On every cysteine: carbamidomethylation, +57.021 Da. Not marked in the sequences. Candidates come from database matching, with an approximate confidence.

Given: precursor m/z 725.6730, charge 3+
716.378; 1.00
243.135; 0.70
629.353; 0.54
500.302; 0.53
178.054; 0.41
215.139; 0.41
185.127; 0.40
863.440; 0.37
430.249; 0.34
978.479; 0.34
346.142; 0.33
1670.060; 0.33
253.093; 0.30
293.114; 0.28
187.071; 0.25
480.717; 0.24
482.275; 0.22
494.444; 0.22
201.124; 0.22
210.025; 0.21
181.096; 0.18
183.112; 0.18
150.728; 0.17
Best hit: IEIESFYEGEDFSETLTR[Label:13C(6)15N(4)]
Confidence: 90%
Monoisotopic mass: 2173.9931 Da | Precursor mass error: +1.9 ppm | Intensity explained: 59% | Bond coverage: 7 of 17 | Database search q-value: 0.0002 | Protein match: Endoplasmic reticulum chaperone BiP (HSPA5, P11021) | Position in protein: 307-324 | Precursor neutral mass: 2173.997 Da | Order not shown by the fragments: I1-E2, I3-E10, T15-T17
What each peak is: 716.38 = y6, 243.14 = b2, 629.35 = y5, 500.30 = y4, 215.14 = a2, 185.13 = y1, 863.44 = y7, 978.48 = y8, 293.11 = internal-YE, 187.07 = internal-EG

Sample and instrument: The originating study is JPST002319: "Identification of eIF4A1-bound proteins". The biological material was derived from Homo sapiens. SILAC labelling (light naive, heavy SBP-eIF4A1); streptavidin pulldown from lysates; pulldowns pooled; LC-MS/MS on Q Exactive. Recorded for this sample: strain: HEK293; material: cells; extract: streptavidin pulldown; silac mix: light naive cells vs heavy SBP-tagged eIF4A1-expressing cells. Proteins were cut into peptides with trypsin. The instrument used was Q Exactive.